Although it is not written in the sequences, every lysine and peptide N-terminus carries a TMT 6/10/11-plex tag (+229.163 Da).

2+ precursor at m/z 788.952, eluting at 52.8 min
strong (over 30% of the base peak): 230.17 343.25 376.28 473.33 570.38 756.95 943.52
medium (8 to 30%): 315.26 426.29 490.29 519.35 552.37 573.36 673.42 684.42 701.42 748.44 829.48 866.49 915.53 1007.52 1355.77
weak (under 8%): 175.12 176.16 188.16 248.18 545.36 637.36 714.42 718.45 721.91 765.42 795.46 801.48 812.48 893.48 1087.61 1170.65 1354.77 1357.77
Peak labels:
| m/z | ion |
|---|---|
| 376.28 | y1 |
| 473.33 | y2 |
| 570.38 | y3 |
| 684.42 | y4 |
| 812.48 | y5 |
| 1087.61 | y7 |
| 343.25 | b1 |
| 490.29 | b2 |
| 637.36 | b3 |
| 765.42 | b4 |
| 893.48 | b5 |
| 1007.52 | b6 |
| 552.37 | y3-H2O |
| 795.46 | y5-NH3 |
| 1170.65 | y8-CH4SO |
| 426.29 | b2-CH4SO |
| 573.36 | b3-CH4SO |
| 701.42 | b4-CH4SO |
| 829.48 | b5-CH4SO |
| 943.52 | b6-CH4SO |
| 315.26 | a1 |
| 756.95 | parent-CH4SO++ |
| 230.17 | intact tag |
Leading candidate: LM(+15.99)FQQNPPK
Estimated confidence: 0.99
Alternatives: none close
Modified residues: oxidation on M2 | Calculated mass: 1575.8849 Da | Backbone bonds with an ion: 8 of 8 | Order not fixed by the main ion series: none

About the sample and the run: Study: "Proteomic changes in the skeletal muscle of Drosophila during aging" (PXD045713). Sample from Drosophila melanogaster. Sample details: run type: fraction series; strain: w1118; material: thorax (skeletal muscle), male; mixed conditions: age 1 week and 8 weeks; fraction: 14. The protease used was trypsin. Instrument and fragmentation method: Orbitrap Fusion, HCD.